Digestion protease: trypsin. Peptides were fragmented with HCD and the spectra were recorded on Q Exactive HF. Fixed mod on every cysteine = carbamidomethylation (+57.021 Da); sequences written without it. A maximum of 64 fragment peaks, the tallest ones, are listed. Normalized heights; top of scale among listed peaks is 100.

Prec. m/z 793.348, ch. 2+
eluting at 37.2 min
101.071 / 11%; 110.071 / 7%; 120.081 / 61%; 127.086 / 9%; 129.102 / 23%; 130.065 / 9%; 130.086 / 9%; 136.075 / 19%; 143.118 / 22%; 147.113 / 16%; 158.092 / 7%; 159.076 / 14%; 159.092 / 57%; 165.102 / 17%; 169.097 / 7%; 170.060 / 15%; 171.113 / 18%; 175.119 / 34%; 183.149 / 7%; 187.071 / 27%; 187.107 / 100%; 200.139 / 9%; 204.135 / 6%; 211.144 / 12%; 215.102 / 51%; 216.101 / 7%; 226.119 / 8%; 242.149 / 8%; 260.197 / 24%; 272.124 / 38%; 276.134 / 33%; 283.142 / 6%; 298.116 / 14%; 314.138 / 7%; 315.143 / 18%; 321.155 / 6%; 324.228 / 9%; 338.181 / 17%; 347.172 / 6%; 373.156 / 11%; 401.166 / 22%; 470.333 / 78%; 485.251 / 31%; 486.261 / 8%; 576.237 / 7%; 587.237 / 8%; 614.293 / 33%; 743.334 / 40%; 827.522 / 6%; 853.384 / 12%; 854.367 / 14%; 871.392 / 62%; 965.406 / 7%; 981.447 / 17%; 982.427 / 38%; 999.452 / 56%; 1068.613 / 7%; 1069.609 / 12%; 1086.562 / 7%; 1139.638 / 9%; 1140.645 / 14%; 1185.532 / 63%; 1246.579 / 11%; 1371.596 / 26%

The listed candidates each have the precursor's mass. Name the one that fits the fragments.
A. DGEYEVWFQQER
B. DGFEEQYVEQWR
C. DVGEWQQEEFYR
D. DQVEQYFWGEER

Select C (DVGEWQQEEFYR). Matching the b and y ions to the spectrum gives 1 for A, 1 for B, 12 for C and 1 for D.

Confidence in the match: 0.99
Peak annotations: immonium Q at 101.071; immonium F at 120.081; immonium Y at 136.075; y1-NH3 at 158.092; GE-CO internal at 159.076; immonium W at 159.092; y1 at 175.119; GE internal at 187.071; a2 at 187.107; b2 at 215.102; b3 at 272.124; WQ internal at 315.143; y2-NH3 at 321.155; y2 at 338.181; b4 at 401.166; y3 at 485.251; y4 at 614.293; y5 at 743.334; y6-H2O at 853.384; y6-NH3 at 854.367; y6 at 871.392; y7-H2O at 981.447; y7-NH3 at 982.427; y7 at 999.452; y8 at 1185.532; y10 at 1371.596